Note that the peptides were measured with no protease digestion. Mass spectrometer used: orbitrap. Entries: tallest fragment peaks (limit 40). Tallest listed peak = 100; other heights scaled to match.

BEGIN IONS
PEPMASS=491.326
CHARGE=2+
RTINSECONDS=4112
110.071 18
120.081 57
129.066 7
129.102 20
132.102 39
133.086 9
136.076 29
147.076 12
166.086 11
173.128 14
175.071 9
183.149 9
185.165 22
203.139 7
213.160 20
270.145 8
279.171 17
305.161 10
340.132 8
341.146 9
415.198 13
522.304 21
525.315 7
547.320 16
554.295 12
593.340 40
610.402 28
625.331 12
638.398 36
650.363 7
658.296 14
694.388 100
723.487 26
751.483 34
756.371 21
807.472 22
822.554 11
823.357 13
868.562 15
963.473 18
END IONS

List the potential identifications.
LPARSLLVL
Match probability: 0.99
Other possibilities: n/a

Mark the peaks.
132.102 (y1), 638.398 (b6), 751.483 (b7), 610.402 (a6), 723.487 (a7), 213.160 (y2-H2O), 868.562 (y8), 183.149 (a2), 525.315 (b5)
Probable co-eluting peptide: SSITASLRF, charge 2, m/z 491.27; its peaks: 166.086 (y1), 175.071 (b2), 522.304 (y4), 593.340 (y5), 694.388 (y6), 807.472 (y7)